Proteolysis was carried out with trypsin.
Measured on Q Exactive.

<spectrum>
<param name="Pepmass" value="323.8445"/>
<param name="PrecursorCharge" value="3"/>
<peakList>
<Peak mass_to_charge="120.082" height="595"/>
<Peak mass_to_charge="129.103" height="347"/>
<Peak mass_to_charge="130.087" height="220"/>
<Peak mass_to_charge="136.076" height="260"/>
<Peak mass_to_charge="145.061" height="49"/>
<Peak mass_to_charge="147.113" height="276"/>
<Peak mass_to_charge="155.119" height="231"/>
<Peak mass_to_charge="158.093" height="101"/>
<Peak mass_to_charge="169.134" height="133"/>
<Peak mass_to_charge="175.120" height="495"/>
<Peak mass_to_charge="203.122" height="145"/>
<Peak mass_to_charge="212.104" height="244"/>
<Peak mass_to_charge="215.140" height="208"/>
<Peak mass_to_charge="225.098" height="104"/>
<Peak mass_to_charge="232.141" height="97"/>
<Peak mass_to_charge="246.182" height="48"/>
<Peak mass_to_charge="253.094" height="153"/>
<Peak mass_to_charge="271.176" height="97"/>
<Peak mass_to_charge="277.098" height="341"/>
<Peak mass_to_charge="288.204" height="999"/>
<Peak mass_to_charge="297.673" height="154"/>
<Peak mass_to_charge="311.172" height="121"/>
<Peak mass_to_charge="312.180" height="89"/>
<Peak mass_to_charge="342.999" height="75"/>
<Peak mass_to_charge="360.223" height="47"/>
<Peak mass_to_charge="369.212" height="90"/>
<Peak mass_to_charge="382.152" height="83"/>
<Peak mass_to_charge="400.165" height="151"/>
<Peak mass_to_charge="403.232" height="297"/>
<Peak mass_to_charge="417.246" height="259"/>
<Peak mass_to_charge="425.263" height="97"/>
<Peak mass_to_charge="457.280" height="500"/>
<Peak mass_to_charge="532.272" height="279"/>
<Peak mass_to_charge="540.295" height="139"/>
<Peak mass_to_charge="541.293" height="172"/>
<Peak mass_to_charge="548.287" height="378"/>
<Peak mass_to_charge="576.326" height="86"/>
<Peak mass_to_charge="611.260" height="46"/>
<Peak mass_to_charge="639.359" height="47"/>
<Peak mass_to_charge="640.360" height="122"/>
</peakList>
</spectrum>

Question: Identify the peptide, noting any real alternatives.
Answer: IFDHPNVK, probability 99%

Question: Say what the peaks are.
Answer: {"y1": 147.113, "y2": 246.182, "y3": 360.223, "y4": 457.280, "y5(2+)": 297.673, "y1-18": 129.103, "y1-17": 130.087, "internal-PNV": 311.172, "internal-FDH": 400.165, "immonium F": 120.082}

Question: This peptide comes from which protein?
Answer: Glutamine synthetase cytosolic isozyme 1-5 (GLN1-5, Q8GXW5), residues 113 to 120 (shared; other genes: 3).

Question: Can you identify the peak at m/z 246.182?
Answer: The ion observed at m/z 246.182 is y2. It represents the last 2 residues (VK), charge 1+.